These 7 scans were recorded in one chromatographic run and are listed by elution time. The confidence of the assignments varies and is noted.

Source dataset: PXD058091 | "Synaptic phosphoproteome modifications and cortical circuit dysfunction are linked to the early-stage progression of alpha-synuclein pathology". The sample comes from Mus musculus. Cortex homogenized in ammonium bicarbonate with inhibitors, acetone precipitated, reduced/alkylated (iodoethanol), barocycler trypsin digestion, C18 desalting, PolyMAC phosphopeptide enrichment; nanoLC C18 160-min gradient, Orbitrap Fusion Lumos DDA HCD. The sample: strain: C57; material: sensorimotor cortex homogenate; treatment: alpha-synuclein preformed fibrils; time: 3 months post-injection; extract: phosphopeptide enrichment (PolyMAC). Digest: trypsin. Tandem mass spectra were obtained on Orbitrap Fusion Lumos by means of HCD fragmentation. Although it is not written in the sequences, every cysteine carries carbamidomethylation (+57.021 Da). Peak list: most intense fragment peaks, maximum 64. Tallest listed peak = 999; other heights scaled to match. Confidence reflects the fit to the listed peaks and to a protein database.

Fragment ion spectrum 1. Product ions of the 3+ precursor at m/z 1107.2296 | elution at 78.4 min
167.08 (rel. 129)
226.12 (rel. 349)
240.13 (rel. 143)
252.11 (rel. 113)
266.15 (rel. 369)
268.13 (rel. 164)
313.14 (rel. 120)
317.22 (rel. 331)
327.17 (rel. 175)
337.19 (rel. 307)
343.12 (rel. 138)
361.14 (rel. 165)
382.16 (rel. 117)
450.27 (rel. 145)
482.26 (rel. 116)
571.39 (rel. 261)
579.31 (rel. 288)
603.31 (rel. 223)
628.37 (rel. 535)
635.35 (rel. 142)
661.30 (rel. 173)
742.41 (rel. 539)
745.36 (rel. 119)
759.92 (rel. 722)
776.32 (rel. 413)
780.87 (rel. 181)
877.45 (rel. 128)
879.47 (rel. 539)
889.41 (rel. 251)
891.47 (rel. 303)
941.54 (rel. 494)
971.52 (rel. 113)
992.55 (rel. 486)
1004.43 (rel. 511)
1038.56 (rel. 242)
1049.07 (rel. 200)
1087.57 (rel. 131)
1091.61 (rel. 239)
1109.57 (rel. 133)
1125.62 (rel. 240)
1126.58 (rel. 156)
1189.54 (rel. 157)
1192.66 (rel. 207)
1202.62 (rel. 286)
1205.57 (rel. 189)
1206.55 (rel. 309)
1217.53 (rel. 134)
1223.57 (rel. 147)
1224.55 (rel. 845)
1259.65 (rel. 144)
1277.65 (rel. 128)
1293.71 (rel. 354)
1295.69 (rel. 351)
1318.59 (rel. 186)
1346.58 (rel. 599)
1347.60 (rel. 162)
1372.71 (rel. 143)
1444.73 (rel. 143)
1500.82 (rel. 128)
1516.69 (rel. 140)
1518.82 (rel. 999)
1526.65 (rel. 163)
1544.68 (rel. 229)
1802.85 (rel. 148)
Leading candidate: NSSAITS(+79.97)PKGSLPPAALEPQTTVIHNPVDGIK
Match confidence: about even, 45%
Lower-ranked matches: NSSAITSPKGS(+79.97)LPPAALEPQTTVIHNPVDGIK [less likely, 20%]; NSSAIT(+79.97)SPKGSLPPAALEPQTTVIHNPVDGIK [less likely, 15%]; NSS(+79.97)AITSPKGSLPPAALEPQTTVIHNPVDGIK [less likely, 5%]
The site of the modification is ambiguous.
Species: Mus musculus
Neutral mass: 3318.667 Da
Peak identities for the first candidate: 240.13 internal PAA | 266.15 internal PPA | 317.22 y(3) | 327.17 internal PQT | 337.19 internal PPAA | 343.12 b(4)-NH3 | 450.27 internal PPAAL | 482.26 internal PAALE | 579.31 internal PPAALE | 628.37 y(6) | 742.41 y(7) | 759.92 y(14)²⁺ | 879.47 y(8) | 992.55 y(9) | 1049.07 y(20)²⁺ | 1091.61 y(10) | 1192.66 y(11) | 1223.57 b(12) | 1293.71 y(12) | 1444.73 b(28)²⁺ | 1500.82 y(14)-H2O | 1518.82 y(14)

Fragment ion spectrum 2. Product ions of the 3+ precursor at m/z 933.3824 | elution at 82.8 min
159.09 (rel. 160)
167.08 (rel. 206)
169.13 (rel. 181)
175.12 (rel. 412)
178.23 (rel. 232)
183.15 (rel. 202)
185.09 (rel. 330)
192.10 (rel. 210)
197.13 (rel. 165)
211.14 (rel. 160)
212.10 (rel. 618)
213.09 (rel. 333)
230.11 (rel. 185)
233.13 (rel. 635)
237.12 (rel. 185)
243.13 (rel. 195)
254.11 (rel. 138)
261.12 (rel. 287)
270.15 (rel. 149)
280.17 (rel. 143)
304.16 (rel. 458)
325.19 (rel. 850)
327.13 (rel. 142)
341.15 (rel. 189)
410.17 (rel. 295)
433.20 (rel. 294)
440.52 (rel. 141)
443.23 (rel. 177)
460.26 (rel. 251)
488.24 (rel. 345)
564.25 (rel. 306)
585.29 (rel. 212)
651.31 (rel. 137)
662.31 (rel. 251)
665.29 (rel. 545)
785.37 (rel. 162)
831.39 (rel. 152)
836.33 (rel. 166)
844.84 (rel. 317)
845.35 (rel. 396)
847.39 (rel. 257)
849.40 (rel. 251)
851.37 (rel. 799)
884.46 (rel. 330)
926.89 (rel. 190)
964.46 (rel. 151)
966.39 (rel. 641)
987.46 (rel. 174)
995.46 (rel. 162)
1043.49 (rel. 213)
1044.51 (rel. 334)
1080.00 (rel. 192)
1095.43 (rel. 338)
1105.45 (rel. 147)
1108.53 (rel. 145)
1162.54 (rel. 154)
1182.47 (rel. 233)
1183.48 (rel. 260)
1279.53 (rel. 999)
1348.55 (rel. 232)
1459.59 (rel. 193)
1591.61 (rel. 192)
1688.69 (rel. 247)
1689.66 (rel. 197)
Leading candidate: YTPYPNLYPDQS(+79.97)PSEDWTMEER
Match confidence: almost certain, 99%
Lower-ranked matches: none found
Modifications: phosphorylation on S12
Formula: C121H169N28O45PS
Mass error: -0.0 ppm
Backbone bonds with an ion: 11 of 21
Neutral mass: 2797.125 Da
Order taken from the database: Y1-L7, Y8-S12
Peak identities: 159.09 W immonium | 175.12 y(1) | 237.12 a(2) | 304.16 y(2) | 325.19 internal PNL | 341.15 internal PDQ | 433.20 y(3) | 564.25 y(4) | 665.29 y(5) | 844.84 y(14)-H3PO4²⁺ | 849.40 b(7) | 851.37 y(6) | 966.39 y(7) | 995.46 b(8)-NH3 | 1095.43 y(8) | 1182.47 y(9) | 1183.48 y(9) isotope | 1279.53 y(10) | 1348.55 y(11)-H3PO4 | 1591.61 y(13)-H3PO4 | 1688.69 y(14)-H3PO4

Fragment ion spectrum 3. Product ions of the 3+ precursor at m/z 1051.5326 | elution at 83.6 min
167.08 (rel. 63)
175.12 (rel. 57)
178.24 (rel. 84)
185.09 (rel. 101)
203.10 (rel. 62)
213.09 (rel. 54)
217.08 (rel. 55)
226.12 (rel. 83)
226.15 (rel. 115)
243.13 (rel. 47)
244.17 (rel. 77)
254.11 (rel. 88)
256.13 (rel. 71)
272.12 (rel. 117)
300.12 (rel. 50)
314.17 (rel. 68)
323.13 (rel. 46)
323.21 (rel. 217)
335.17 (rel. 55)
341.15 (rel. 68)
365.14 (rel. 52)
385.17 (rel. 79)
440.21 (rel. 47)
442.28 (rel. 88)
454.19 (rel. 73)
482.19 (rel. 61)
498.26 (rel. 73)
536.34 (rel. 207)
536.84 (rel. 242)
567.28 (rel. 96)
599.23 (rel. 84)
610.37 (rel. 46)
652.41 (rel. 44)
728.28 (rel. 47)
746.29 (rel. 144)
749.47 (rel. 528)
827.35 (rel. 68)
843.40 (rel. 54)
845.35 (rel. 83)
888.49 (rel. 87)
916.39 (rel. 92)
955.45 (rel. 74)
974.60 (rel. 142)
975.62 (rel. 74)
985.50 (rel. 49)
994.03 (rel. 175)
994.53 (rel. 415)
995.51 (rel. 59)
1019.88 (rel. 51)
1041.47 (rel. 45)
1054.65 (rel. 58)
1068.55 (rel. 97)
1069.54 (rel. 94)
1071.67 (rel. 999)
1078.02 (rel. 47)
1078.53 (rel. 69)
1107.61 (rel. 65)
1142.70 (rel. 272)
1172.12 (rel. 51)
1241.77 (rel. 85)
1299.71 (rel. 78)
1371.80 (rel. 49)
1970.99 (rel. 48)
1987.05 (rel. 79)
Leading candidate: TTSVS(+79.97)PSAELLPDSTSEEVAPPKPPLPGIR
Match confidence: more likely than not, 70%
Lower-ranked matches: TTS(+79.97)VSPSAELLPDSTSEEVAPPKPPLPGIR [less likely, 10%]; TTSVSPS(+79.97)AELLPDSTSEEVAPPKPPLPGIR [less likely, 5%]
The site of the modification is ambiguous.
Species: Mus musculus
Neutral mass: 3151.576 Da
Peak identities for the first candidate: 175.12 y(1) | 185.09 b(2)-H2O | 203.10 b(2) | 213.09 internal PD | 217.08 internal SE | 226.15 internal PK | 243.13 internal EL | 256.13 internal PSA | 272.12 b(3)-H2O | 300.12 internal PDS | 314.17 internal AEL | 323.21 internal PPK | 385.17 internal PSAE | 442.28 y(4) | 498.26 internal PSAEL | 536.34 y(10)²⁺ | 536.84 y(10)²⁺ isotope | 652.41 y(6) | 749.47 y(7) | 974.60 y(9) | 985.50 y(19)-NH3²⁺ | 994.03 y(19)²⁺ | 1054.65 y(10)-NH3 | 1068.55 b(11)-H3PO4 | 1071.67 y(10) | 1142.70 y(11) | 1241.77 y(12) | 1987.05 y(19)

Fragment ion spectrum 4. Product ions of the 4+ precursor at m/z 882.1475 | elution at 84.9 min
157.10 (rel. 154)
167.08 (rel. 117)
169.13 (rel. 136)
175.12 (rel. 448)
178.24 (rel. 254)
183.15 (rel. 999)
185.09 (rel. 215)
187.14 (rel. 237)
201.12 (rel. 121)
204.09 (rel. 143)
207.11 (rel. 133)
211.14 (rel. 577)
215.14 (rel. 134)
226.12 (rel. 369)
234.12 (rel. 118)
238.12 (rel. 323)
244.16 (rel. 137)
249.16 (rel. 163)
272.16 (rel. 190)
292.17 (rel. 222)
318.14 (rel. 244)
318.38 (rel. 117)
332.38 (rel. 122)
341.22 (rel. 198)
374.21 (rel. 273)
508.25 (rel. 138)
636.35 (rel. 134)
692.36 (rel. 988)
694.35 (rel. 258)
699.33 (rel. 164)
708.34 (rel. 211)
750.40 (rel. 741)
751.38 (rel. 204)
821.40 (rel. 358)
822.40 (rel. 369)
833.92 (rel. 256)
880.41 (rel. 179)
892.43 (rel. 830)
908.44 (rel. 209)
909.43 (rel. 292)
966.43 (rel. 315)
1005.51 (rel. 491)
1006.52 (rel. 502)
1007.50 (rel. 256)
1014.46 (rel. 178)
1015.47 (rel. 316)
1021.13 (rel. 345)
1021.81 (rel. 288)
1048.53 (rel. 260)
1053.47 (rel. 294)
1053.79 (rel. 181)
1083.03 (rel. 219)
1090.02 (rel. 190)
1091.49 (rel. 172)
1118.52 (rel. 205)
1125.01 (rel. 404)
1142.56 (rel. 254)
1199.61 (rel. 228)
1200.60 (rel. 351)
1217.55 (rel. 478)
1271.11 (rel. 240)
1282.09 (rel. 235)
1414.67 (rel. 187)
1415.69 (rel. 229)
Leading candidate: AS(+79.97)PLYATYKADSFSEGDDLSQGHLAEPCFLR
Match confidence: about even, 40%
Lower-ranked matches: ASPLYATYKADSFS(+79.97)EGDDLSQGHLAEPCFLR [less likely, 20%]; ASPLYATYKADS(+79.97)FSEGDDLSQGHLAEPCFLR [less likely, 10%]; ASPLYAT(+79.97)YKADSFSEGDDLSQGHLAEPCFLR [less likely, 5%]
The site of the modification is ambiguous.
Neutral mass: 3524.561 Da
Peak identities for the first candidate: 175.12 y(1) | 238.12 b(3)-H3PO4 | 374.21 internal PLY | 692.36 y(5) | 699.33 b(13)-H3PO4²⁺ | 821.40 y(6) | 822.40 y(6) isotope | 892.43 y(7) | 1005.51 y(8) | 1006.52 y(8) isotope | 1048.53 b(10)-H3PO4 | 1142.56 y(9) | 1199.61 y(10) | 1217.55 y(22)-NH3²⁺ | 1414.67 y(12)

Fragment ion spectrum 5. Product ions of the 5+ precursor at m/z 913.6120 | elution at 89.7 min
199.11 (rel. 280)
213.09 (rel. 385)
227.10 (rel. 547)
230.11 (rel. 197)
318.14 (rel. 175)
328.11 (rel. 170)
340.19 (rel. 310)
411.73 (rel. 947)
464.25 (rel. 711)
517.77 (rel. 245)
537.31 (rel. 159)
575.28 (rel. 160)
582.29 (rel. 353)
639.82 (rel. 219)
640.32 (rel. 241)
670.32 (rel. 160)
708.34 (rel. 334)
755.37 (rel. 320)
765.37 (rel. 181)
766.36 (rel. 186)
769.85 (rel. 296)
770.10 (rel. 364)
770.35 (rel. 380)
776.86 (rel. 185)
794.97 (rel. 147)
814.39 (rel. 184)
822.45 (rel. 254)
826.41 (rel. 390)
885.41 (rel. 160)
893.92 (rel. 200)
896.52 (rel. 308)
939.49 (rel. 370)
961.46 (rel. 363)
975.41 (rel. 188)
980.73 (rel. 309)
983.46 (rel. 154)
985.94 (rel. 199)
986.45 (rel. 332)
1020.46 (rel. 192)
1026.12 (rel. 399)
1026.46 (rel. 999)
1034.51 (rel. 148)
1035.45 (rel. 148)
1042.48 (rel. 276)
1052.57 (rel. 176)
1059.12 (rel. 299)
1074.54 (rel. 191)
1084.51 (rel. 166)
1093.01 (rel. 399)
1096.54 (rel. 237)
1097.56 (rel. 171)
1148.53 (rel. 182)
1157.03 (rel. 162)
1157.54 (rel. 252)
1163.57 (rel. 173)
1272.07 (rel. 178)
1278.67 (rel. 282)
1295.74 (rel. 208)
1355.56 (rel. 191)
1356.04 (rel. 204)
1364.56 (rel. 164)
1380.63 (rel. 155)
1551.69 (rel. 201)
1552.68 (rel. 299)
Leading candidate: IADFGMCKEHMMDGVTTRTFCGTPDY(+79.97)IAPEIIAYQPYGK
Match confidence: less likely, 20%
Lower-ranked matches: IADFGMCKEHMMDGVTTRTFCGT(+79.97)PDYIAPEIIAYQPYGK [less likely, 20%]; IADFGMCKEHMMDGVT(+79.97)TRTFCGTPDYIAPEIIAYQPYGK [less likely, 5%]; IADFGMCKEHMMDGVTT(+79.97)RTFCGTPDYIAPEIIAYQPYGK [less likely, 5%]
The site of the modification is ambiguous.
Neutral mass: 4563.024 Da
Peak identities for the first candidate: 464.25 y(4) | 575.28 y(5)-NH3 | 755.37 y(6) | 826.41 y(7) | 939.49 y(8) | 1052.57 y(9) | 1278.67 y(11)

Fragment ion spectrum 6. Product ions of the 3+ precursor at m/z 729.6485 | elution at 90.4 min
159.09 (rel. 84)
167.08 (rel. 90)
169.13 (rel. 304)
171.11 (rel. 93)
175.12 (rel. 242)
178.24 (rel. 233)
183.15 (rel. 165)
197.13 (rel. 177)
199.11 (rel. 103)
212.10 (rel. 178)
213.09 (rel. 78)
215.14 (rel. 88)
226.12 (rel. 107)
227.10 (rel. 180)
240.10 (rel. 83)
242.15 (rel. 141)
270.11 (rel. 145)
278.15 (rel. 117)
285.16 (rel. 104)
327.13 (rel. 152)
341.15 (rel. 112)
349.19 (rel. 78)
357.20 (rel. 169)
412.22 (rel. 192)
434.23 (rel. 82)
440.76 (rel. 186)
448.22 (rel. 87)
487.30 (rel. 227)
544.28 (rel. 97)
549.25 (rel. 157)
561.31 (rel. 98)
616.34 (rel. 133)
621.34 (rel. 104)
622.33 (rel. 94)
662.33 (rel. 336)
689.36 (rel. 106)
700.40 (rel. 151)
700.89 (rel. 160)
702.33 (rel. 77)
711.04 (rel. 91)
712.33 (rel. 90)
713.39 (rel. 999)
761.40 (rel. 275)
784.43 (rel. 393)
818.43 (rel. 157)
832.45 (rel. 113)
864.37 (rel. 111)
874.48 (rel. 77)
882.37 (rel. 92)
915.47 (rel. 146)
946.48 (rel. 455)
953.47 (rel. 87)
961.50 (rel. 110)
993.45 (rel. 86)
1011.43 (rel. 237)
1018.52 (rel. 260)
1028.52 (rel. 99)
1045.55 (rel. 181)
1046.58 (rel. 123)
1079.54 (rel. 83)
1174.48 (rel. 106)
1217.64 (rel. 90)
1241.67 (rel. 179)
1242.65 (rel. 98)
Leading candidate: AYS(+79.97)FCGTIEYMAPEVVNR
Match confidence: about even, 45%
Lower-ranked matches: AYSFCGT(+79.97)IEYMAPEVVNR [less likely, 35%]
The site of the modification is ambiguous.
Neutral mass: 2185.924 Da
Peak identities for the first candidate: 175.12 y(1) | 357.20 y(6)²⁺ | 487.30 y(4) | 616.34 y(5) | 713.39 y(6) | 784.43 y(7) | 915.47 y(8) | 1011.43 b(9)-H3PO4 | 1174.48 b(10)-H3PO4
Probable second peptide in the scan: ASAFALQEQPVVNAVIDDATK (3+, m/z 729.72): 434.23 y(4) | 448.22 b(5) | 549.25 y(5) | 662.33 y(6) | 689.36 b(7) | 761.40 y(7) | 832.45 y(8) | 1045.55 y(10) | 1241.67 y(12)

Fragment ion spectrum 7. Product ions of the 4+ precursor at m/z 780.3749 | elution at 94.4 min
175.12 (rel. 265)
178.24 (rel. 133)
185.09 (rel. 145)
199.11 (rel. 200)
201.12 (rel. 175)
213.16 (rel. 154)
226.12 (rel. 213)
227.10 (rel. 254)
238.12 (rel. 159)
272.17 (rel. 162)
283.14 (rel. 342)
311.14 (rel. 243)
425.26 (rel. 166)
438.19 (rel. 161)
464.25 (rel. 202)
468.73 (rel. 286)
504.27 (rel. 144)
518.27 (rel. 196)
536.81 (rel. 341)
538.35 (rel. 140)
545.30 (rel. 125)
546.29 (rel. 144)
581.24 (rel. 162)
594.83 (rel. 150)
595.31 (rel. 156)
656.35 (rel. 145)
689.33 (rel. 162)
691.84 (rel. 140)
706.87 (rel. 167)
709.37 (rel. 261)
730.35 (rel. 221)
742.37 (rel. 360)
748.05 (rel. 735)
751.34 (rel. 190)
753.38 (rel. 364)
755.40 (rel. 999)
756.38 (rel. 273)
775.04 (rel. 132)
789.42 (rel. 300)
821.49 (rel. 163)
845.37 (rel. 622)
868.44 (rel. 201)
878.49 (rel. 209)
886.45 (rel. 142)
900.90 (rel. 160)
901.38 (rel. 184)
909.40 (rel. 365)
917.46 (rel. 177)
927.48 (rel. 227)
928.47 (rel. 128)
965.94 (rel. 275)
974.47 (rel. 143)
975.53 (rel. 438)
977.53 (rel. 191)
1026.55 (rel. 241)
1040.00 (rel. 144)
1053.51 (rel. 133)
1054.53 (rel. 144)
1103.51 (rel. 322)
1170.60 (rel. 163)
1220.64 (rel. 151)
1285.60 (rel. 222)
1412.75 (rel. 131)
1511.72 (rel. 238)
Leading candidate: DPVRDFPFELS(+79.97)PEPPEGGPPGPWILHR
Match confidence: almost certain, 99%
Lower-ranked matches: none found
Modifications: phosphorylation on S11
Formula: C142H205N36O42P
Mass error: -1.4 ppm
Backbone bonds with an ion: 12 of 26
Species: Mus musculus
Neutral mass: 3117.470 Da
Order taken from the database: D1-F6, P7-F8, L10-S11, P12-E13, P15-G18, P22-W23, L25-H26
Peak identities: 175.12 y(1) | 185.09 a(2) | 226.12 b(4)-NH3²⁺ | 283.14 b(5)-H2O²⁺ | 425.26 y(3) | 536.81 y(9)²⁺ | 538.35 y(4) | 691.84 b(12)-H3PO4²⁺ | 706.87 y(13)²⁺ | 730.35 b(6) | 755.40 y(14)²⁺ | 821.49 y(6) | 845.37 b(14)-NH3²⁺ | 868.44 y(16)²⁺ | 878.49 y(7) | 974.47 b(8) | 1103.51 b(9) | 1285.60 b(11)-H3PO4 | 1412.75 y(13) | 1511.72 b(13)-H3PO4